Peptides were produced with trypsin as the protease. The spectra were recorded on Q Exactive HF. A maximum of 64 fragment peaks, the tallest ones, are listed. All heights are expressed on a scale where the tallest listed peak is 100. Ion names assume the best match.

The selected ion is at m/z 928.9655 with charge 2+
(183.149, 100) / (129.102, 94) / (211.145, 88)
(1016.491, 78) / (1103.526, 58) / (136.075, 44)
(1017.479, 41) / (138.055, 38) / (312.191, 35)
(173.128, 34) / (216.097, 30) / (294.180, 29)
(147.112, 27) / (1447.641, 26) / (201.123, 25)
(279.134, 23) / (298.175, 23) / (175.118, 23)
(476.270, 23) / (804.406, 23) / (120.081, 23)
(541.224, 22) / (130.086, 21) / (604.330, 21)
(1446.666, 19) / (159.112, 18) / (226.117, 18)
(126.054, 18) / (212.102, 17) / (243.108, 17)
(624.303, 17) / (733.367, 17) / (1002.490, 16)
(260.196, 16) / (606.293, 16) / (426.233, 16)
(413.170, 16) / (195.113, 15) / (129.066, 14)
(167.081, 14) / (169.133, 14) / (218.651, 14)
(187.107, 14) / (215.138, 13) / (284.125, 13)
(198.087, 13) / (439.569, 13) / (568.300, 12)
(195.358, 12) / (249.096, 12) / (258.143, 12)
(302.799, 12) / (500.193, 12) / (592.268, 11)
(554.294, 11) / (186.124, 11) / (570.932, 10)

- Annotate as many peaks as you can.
  147.112 (y1) | 260.196 (y2) | 476.270 (y4) | 604.330 (y5) | 733.367 (y6) | 804.406 (y7) | 1016.491 (y9) | 1103.526 (y10) | 1446.666 (y13) | 201.123 (b2) | 298.175 (b3) | 129.102 (y1-18) | 130.086 (y1-17) | 173.128 (a2) | 284.125 (internal PDA) | 294.180 (internal PLT-18) | 312.191 (internal PLT) | 426.233 (internal PLTN) | 541.224 (internal PDAEQ) | 554.294 (internal PLTNQ)

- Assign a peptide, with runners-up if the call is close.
  SLPLTNQSPDAEQSELK (confidence 99%)

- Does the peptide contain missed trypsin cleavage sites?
  None.

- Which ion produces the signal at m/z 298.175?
  The signal at m/z 298.175 is annotated b3: the first 3 residues (SLP), charge 1+.

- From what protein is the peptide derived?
  Uncharacterized protein (ALT_5137, A0AAN4PK26, Aspergillus lentulus), residues 42 to 58 (shared; other genes: 2).

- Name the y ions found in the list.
  y1, y2, y4, y5, y6, y7, y9, y10 and y13.